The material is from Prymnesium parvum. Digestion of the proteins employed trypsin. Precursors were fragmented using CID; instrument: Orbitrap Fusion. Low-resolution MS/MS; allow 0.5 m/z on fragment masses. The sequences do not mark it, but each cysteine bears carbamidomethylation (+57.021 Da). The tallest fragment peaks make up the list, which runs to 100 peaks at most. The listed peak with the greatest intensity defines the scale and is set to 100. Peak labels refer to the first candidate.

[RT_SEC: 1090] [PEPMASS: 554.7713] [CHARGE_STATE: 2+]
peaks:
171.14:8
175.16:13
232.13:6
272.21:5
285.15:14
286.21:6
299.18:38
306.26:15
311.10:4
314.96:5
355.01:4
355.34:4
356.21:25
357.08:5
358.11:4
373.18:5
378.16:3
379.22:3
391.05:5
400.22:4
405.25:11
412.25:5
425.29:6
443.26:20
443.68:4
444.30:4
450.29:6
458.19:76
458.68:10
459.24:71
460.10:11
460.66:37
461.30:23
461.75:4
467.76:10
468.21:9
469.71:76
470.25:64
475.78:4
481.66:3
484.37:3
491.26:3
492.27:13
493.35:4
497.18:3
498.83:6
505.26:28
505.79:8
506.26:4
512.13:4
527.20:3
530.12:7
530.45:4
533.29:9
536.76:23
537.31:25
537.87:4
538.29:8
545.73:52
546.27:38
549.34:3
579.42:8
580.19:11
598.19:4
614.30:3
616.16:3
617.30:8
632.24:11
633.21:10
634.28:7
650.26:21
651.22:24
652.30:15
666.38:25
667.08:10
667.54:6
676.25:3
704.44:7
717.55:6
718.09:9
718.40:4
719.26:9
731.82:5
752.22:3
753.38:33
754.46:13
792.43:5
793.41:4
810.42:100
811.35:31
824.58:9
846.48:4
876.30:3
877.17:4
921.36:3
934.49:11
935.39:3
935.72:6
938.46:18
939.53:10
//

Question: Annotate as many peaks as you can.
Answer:
* 810.42 = y8
* 469.71 = y9 2+
* 545.73 = p-H2O 2+
* 299.18 = b3
* 753.38 = y7
* 811.35 = y8 13C
* 505.26 = y10 2+
* 356.21 = b4
* 666.38 = y6
* 443.26 = b5
* 938.46 = y9
* 306.26 = y2
* 175.16 = y1
* 492.27 = y4
* 754.46 = y7 13C
* 405.25 = y3
* 934.49 = b10
* 939.53 = y9 13C
* 579.42 = y5
* 171.14 = b2
* 617.30 = b7
* 704.44 = b8
* 425.29 = b5-H2O
* 792.43 = y8-H2O
* 357.08 = b4 13C
* 493.35 = y4 13C
* 935.39 = b10 13C

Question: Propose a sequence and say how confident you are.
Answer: VAQGSSSSVMR
Match probability: 0.99

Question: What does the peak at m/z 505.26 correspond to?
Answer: That's y10 2+ at m/z 505.26, in other words the last 10 residues (AQGSSSSVMR), charge 2+.

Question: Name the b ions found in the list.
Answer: b2, b3, b4, b5, b7, b8 and b10.